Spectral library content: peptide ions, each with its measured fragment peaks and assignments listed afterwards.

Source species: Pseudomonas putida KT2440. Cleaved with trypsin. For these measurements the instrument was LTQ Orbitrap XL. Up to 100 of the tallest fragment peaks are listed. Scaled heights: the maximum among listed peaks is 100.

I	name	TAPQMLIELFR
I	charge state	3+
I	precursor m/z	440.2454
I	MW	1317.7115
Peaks
> 1340.023 (2)
> 921.524 (13) (y7)
> 677.399 (68) (y5)
> 564.312 (100) (y4)
> 546.301 (10) (y4-H2O)
> 529.245 (9) (b5)
> 470.241 (9) (PQML internal)
> 435.270 (47) (y3)
> 398.203 (3) (b4)
> 357.160 (23) (PQM internal)
> 322.187 (36) (y2)
> 243.132 (9) (IE internal)
> 226.118 (76) (PQ internal)
> 215.138 (2) (IE-CO internal)
> 200.139 (8)
> 175.119 (36) (y1)
> 173.092 (13) (b2)
> 145.097 (58) (a2)
> 129.102 (9)
> 120.081 (41) (immonium F)
> 104.053 (21) (immonium M)
> 102.055 (14) (immonium E)
> 101.071 (10) (immonium Q)
> 97.358 (2)
ID confidence: confident

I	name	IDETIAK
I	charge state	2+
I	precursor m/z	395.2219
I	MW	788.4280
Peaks
> 676.350 (20) (y6)
> 618.388 (2)
> 562.273 (19)
> 561.323 (4) (y5)
> 491.245 (4)
> 432.281 (3) (y4)
> 346.126 (4) (DET internal)
> 342.210 (2)
> 229.118 (3) (b2)
> 228.135 (2)
> 218.150 (7) (y2)
> 201.124 (5) (a2)
> 200.139 (25) (y2-H2O)
> 183.113 (7)
> 155.118 (2)
> 147.113 (8) (y1)
> 129.103 (9) (y1-H2O)
> 88.040 (2) (immonium D)
> 86.097 (100) (immonium L/I)
> 84.081 (4) (immonium K-NH3)
> 74.061 (2) (immonium T)
> 72.082 (11)
> 70.066 (6)
> 69.071 (1)
ID confidence: fairly confident
Not ruled out: LDETLAK	doubtful